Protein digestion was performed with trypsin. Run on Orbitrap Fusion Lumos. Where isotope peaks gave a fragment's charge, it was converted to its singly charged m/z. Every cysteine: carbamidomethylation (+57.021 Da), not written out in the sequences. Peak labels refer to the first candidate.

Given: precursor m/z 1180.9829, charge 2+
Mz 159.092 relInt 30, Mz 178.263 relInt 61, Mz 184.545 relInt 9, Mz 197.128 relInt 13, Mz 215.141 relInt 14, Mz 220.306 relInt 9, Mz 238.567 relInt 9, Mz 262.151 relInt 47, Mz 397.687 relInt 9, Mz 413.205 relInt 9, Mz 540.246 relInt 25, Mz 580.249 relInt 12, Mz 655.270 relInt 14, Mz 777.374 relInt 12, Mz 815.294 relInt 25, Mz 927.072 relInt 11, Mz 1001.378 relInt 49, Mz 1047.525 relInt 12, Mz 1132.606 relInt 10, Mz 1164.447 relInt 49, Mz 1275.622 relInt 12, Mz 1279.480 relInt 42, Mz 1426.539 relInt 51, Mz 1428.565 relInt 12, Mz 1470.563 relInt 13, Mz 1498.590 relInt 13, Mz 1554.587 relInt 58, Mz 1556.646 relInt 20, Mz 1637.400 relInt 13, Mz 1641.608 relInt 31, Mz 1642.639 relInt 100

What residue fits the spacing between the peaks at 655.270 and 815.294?
Here the gap is 160.024, a match for cysteine (C) with carbamidomethylation with its residue mass of 160.031.

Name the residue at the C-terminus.
Arginine, R.

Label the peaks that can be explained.
159.092 [imm. W], 197.128 [b2-H2O], 215.141 [b2], 262.151 [y2], 540.246 [y4], 655.270 [y5], 815.294 [y6], 1001.378 [y7], 1164.447 [y8], 1279.480 [y9], 1426.539 [y10], 1554.587 [y12], 1641.608 [y13]

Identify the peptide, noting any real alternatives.
ITFDGWSGAFDYWCDYDSR
Est. probability: 99%
Lower-ranked matches: none close

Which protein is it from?
Scm polycomb group protein like 2 (Scml2, B1AVB3), residues 181 to 199.

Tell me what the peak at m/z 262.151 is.
For m/z 262.151, the assignment is y2: the last 2 residues (SR), charge 1+.

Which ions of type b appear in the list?
b2.